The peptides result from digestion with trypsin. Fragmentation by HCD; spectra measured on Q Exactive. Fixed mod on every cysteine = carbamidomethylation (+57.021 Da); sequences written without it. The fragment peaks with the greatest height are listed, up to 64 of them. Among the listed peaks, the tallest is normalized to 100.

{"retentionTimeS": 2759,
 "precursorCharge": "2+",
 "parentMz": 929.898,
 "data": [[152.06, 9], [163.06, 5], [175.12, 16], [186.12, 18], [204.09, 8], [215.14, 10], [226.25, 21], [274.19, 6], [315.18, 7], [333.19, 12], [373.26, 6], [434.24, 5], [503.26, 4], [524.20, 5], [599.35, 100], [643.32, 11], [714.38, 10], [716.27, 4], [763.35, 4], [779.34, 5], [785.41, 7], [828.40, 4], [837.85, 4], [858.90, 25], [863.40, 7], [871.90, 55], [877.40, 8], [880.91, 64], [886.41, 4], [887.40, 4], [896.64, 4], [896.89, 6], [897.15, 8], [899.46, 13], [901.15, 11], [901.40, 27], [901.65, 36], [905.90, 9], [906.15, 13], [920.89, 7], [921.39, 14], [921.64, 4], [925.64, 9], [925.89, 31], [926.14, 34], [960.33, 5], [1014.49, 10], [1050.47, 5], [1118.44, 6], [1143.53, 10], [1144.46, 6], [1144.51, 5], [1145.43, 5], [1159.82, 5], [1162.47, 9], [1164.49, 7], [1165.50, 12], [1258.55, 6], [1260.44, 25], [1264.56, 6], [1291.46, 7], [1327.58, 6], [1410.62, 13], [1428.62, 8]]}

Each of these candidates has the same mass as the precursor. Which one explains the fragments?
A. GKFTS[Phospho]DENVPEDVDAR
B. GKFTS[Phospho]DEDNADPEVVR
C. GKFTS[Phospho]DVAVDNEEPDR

The answer is GKFTS[Phospho]DEDNADPEVVR, option B.

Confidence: secure, 98%
Peak labels: 175.12 y1, 186.12 b2, 274.19 y2, 315.18 b3-H2O, 333.19 b3, 373.26 y3, 434.24 b4, 503.26 b5-H3PO4, 599.35 y5, 714.38 y6, 716.27 b6, 785.41 y7, 880.91 precursor-H3PO4²⁺, 899.46 y8, 920.89 precursor-H2O²⁺, 921.39 precursor-NH3²⁺, 960.33 b8, 1014.49 y9, 1143.53 y10, 1162.47 b11-H3PO4, 1258.55 y11, 1260.44 b11, 1327.58 y12-H3PO4, 1428.62 y13-H3PO4